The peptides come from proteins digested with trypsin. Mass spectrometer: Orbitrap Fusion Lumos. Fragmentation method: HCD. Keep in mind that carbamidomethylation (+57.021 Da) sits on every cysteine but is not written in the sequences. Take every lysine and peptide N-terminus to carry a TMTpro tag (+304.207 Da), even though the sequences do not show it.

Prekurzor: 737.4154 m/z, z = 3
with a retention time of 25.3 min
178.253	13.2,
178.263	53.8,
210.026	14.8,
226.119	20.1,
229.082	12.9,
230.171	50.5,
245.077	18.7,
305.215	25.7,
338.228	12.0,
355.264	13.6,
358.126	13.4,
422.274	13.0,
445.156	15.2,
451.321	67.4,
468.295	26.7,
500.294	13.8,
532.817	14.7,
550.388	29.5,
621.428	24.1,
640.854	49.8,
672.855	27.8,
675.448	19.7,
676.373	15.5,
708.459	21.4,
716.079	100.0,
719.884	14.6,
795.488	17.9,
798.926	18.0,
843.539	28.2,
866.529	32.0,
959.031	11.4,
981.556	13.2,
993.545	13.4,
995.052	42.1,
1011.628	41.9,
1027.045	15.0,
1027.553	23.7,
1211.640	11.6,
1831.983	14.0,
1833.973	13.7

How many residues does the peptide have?
Number of residues: 12.

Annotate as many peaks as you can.
  305.215 whole tag
  451.321 y1
  500.294 b3^2
  550.388 y2
  621.428 y3
  672.855 b6^2
  708.459 y4
  716.079 precursor-CH4SO^3
  795.488 y5
  866.529 y6
  981.556 y7
  1211.640 y9

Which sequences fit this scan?
KM[+15.9949]DETDASSAVK (0.90)

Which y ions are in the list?
y1, y2, y3, y4, y5, y6, y7 and y9.

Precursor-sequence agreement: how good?
Computed m/z 737.4100, giving +7.3 ppm error.